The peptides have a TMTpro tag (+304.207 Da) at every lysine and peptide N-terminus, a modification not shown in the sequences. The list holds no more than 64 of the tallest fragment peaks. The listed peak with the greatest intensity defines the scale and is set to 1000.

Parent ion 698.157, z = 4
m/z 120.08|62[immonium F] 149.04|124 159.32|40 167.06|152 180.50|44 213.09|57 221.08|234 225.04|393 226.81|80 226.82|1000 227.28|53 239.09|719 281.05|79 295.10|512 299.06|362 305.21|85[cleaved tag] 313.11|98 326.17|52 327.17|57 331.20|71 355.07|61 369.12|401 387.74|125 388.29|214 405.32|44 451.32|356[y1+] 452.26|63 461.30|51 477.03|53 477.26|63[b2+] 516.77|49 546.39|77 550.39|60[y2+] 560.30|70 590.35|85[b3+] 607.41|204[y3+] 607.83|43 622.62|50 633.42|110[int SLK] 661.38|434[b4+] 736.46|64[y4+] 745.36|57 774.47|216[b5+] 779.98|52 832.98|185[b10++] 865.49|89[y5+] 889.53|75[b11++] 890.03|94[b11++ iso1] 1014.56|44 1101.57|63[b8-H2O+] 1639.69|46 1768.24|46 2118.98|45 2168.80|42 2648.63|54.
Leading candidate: GDLALEESLKLFEEGVK (prob. 99%)
Chemical formula: C108[13C]21H212N22[15N]6O38 | Intensity explained: 28% | Bonds covered: 11 of 16 | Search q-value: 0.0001 | Protein: Exodeoxyribonuclease 7 small subunit (xseB, Q6MR96) | Organism: Bdellovibrio bacteriovorus | Measured neutral mass: 2788.599 Da | Residues whose order the peaks leave open: G1-D2, E6-K10

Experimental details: The origin of the sample is Bdellovibrio bacteriovorus HD100. Experimental condition: strain: HD100 and K-12 MG1655; material: cell pellet; genotype: wild type; medium: Ca/HEPES buffer. The digest was prepared with trypsin. Tandem mass spectra were obtained on Orbitrap Fusion Lumos.